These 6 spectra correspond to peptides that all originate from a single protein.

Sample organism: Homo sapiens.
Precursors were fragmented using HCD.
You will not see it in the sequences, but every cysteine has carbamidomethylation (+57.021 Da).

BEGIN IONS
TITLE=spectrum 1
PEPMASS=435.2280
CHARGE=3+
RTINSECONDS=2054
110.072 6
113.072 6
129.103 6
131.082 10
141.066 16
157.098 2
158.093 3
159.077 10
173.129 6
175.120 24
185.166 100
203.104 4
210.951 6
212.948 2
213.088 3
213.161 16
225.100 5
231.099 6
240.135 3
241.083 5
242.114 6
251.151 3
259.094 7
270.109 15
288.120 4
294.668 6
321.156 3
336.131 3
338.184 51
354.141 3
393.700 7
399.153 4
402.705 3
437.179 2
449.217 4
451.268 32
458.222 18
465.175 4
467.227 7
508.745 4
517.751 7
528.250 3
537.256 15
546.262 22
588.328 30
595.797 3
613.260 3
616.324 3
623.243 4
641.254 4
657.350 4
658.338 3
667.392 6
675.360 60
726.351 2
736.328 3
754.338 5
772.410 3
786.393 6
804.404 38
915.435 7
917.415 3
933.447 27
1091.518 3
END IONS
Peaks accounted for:
175.120,y(1)
338.184,y(2)
451.268,y(3)
588.328,y(4)
294.668,y(4)++
675.360,y(5)
804.404,y(6)
402.705,y(6)++
933.447,y(7)
467.227,y(7)++
517.751,y(8)++
1091.518,y(9)
546.262,y(9)++
595.797,y(10)++
213.161,b(2)
158.093,y(1)-NH3
321.156,y(2)-NH3
657.350,y(5)-H2O
658.338,y(5)-NH3
786.393,y(6)-H2O
393.700,y(6)-H2O++
915.435,y(7)-H2O
458.222,y(7)-H2O++
508.745,y(8)-H2O++
537.256,y(9)-H2O++
185.166,a(2)
129.103,internal VG-CO
131.082,internal GT-CO
141.066,internal GT-H2O
157.098,internal VG
159.077,internal GT
203.104,internal TE-CO
213.088,internal TE-H2O
225.100,internal SH
231.099,internal TE
241.083,internal EE-H2O
251.151,internal HI
259.094,internal EE
270.109,internal GTE-H2O
288.120,internal GTE
336.131,internal ESH-H2O
354.141,internal ESH
110.072,H immonium
Hits:
1. LVGTEESHIYR 0.99

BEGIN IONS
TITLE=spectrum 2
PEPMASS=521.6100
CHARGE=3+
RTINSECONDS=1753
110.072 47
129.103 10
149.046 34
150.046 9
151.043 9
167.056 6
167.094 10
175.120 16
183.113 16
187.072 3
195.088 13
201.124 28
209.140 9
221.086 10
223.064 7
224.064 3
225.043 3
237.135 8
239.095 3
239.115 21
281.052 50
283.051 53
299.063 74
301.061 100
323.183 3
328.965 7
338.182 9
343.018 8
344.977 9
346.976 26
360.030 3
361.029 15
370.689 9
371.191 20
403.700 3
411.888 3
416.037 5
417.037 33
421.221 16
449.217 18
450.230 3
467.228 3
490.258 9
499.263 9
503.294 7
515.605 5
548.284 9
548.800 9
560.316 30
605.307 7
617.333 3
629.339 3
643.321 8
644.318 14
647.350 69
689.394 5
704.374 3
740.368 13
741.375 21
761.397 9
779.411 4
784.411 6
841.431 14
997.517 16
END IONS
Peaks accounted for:
175.120,y(1)
503.294,y(4)
560.316,y(5)
647.350,y(6)
784.411,y(7)
841.431,y(8)
421.221,y(8)++
997.517,y(10)
499.263,y(10)++
548.800,y(11)++
617.333,y(12)++
411.888,y(12)+++
467.228,b(4)
779.411,b(8)
644.318,b(13)++
629.339,y(6)-H2O
490.258,y(10)-H2O++
449.217,b(4)-H2O
548.284,b(5)-H2O
605.307,b(6)-H2O
704.374,b(7)-H2O
761.397,b(8)-H2O
201.124,a(2)
515.605,prec-H2O+++
338.182,internal VTH
110.072,H immonium
Hits:
1. EVTHVGVGHSGNITR 0.99

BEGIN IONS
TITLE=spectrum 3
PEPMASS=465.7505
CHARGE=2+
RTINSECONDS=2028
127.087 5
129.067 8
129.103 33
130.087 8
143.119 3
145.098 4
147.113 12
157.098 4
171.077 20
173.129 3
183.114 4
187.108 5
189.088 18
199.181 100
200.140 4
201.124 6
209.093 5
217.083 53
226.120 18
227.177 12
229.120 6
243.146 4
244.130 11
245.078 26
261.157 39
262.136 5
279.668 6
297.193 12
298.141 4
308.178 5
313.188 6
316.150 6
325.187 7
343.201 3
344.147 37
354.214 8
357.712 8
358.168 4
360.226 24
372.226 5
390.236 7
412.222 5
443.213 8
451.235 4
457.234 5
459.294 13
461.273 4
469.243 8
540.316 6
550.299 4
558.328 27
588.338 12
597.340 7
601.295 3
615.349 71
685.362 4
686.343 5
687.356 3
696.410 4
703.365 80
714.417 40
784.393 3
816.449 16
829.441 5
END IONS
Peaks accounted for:
147.113,y(1)
390.236,y(3)
461.273,y(4)
558.328,y(5)
279.668,y(5)++
615.349,y(6)
308.178,y(6)++
714.417,y(7)
357.712,y(7)++
829.441,y(8)
217.083,b(2)
316.150,b(3)
784.393,b(8)
129.103,y(1)-H2O
130.087,y(1)-NH3
244.130,y(2)-H2O
372.226,y(3)-H2O
540.316,y(5)-H2O
597.340,y(6)-H2O
696.410,y(7)-H2O
298.141,b(3)-H2O
189.088,a(2)
457.234,prec-NH3++
226.120,internal GPA
297.193,internal PAK
325.187,internal VGPA
354.214,internal GPAK
412.222,internal PAKD
Hits:
1. TDVGPAKDK 0.99

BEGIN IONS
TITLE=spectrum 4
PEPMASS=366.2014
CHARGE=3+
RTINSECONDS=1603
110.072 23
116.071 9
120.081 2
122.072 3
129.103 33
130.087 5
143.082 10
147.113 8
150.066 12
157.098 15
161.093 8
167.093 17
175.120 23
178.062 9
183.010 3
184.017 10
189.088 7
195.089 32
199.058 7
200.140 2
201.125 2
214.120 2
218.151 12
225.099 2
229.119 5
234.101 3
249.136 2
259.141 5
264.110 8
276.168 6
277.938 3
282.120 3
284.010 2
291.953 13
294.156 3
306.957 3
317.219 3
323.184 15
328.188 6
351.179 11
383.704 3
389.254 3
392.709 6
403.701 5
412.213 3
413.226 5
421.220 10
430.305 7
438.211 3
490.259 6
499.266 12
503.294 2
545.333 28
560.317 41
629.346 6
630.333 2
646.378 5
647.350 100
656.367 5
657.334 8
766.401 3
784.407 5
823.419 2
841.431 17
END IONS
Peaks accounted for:
175.120,y(1)
276.168,y(2)
389.254,y(3)
503.294,y(4)
560.317,y(5)
647.350,y(6)
784.407,y(7)
392.709,y(7)++
841.431,y(8)
421.220,y(8)++
499.266,y(10)++
157.098,b(2)
259.141,y(2)-NH3
629.346,y(6)-H2O
766.401,y(7)-H2O
383.704,y(7)-H2O++
823.419,y(8)-H2O
412.213,y(8)-H2O++
490.259,y(10)-H2O++
129.103,a(2)
167.093,internal GH-CO
195.089,internal GH
214.120,internal GVG
225.099,internal HS
264.110,internal GHS-H2O
282.120,internal GHS
294.156,internal VGH
351.179,internal GVGH
110.072,H immonium
Hits:
1. VGVGHSGNITR 0.99

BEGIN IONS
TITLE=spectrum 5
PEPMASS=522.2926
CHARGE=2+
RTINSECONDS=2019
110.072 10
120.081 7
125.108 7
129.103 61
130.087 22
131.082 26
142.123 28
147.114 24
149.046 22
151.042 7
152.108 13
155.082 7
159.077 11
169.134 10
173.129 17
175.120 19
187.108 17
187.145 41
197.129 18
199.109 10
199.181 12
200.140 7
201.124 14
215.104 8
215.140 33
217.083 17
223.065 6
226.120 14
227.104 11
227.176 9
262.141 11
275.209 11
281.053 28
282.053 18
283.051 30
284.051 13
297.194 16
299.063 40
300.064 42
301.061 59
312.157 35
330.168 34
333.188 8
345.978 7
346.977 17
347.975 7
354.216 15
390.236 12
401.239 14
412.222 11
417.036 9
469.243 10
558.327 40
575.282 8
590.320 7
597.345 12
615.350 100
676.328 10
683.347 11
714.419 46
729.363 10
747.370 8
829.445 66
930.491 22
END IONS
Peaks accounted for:
147.114,y(1)
262.141,y(2)
390.236,y(3)
558.327,y(5)
615.350,y(6)
714.419,y(7)
829.445,y(8)
930.491,y(9)
215.140,b(2)
330.168,b(3)
129.103,y(1)-H2O
130.087,y(1)-NH3
197.129,b(2)-H2O
312.157,b(3)-H2O
187.145,a(2)
226.120,internal GPA
297.194,internal PAK
354.216,internal GPAK
412.222,internal PAKD
Hits:
1. LTDVGPAKDK 0.99

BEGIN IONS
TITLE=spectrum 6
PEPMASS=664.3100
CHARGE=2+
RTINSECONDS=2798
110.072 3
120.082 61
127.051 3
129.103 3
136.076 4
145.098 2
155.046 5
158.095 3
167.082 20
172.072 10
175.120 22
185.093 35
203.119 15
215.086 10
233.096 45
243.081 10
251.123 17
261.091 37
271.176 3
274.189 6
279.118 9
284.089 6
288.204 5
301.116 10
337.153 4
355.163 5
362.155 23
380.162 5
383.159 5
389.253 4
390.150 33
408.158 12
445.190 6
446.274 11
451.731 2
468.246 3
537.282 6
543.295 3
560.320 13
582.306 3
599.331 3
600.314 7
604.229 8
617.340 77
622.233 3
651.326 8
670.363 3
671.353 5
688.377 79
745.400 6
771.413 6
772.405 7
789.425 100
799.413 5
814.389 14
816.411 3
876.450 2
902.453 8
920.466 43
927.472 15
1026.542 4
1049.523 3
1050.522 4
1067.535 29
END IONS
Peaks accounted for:
175.120,y(1)
288.204,y(2)
389.253,y(3)
446.274,y(4)
560.320,y(5)
617.340,y(6)
688.377,y(7)
789.425,y(8)
920.466,y(9)
1067.535,y(10)
261.091,b(2)
408.158,b(3)
158.095,y(1)-NH3
271.176,y(2)-NH3
543.295,y(5)-NH3
599.331,y(6)-H2O
600.314,y(6)-NH3
670.363,y(7)-H2O
671.353,y(7)-NH3
771.413,y(8)-H2O
772.405,y(8)-NH3
902.453,y(9)-H2O
451.731,y(9)-H2O++
1049.523,y(10)-H2O
243.081,b(2)-H2O
390.150,b(3)-H2O
622.233,b(5)-H2O
233.096,a(2)
380.162,a(3)
172.072,internal GN
251.123,internal MF-CO
279.118,internal MF
120.082,F immonium
1050.522,y(10)-H2O isotope
Hits:
1. EMFMTAGNGTIR 0.99

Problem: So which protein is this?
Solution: Cilia- and flagella-associated protein 52 (CFAP52, Q8N1V2).

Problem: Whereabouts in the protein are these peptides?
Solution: EMFMTAGNGTIR (172-183), LTDVGPAKDK (239-248), TDVGPAKDK (240-248), LVGTEESHIYR (306-316), EVTHVGVGHSGNITR (578-592), VGVGHSGNITR (582-592).

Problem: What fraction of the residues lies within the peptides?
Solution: Covered residues: 48/620 (8%).